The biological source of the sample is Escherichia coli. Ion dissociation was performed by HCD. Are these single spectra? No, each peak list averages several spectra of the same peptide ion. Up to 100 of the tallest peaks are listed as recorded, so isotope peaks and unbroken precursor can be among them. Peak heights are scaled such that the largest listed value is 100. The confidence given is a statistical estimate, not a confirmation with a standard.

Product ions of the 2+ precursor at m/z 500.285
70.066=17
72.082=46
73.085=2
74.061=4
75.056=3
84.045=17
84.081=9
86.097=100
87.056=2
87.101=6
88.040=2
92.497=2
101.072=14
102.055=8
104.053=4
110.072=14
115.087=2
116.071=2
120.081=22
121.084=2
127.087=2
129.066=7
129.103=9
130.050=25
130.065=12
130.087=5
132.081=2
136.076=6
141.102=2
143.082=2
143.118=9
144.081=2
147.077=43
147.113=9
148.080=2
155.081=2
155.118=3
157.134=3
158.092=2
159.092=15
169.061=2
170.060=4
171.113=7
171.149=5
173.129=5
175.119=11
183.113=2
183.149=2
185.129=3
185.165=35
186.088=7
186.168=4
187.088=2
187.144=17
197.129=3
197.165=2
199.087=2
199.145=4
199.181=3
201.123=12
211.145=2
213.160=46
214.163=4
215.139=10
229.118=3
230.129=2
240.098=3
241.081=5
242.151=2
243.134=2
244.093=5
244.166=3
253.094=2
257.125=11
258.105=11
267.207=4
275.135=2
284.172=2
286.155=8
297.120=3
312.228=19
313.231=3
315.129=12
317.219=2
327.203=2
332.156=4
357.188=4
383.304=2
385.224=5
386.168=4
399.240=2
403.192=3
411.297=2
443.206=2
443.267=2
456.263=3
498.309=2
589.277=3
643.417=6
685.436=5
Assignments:
147.08 y1
275.14 y2
332.16 y3
403.19 y4
589.28 y5
213.16 b2
312.23 b3
411.30 b4
129.07 y1-H2O
130.05 y1-NH3
257.13 y2-H2O
315.13 y3-NH3
386.17 y4-NH3
185.17 a2
383.30 a4
158.09 internal-GQ-CO
171.15 internal-VV-CO
186.09 internal-GQ
199.15 internal-VV
286.16 internal-VW
357.19 internal-VWA
385.22 internal-VVW
443.21 internal-WAGQ
456.26 internal-VVWA
498.31 internal-LVVW
72.08 immonium V
84.05 immonium Q-NH3
86.10 immonium L/I
101.07 immonium Q
159.09 immonium W
73.09 immonium V isotope
87.10 immonium L/I isotope
148.08 y1 isotope
186.17 a2 isotope
187.09 internal-GQ isotope
214.16 b2 isotope
313.23 b3 isotope
Call: VLVVWAGQQ
Certainty: secure
Mods: none; Molecular formula: C47H74N12O12; Cleavages seen: 7 of 8; From protein: Periplasmic alpha-amylase (malS, P25718); Location: 668-676; Protein's organism: Escherichia coli; Residues the ladder does not order: V1-L2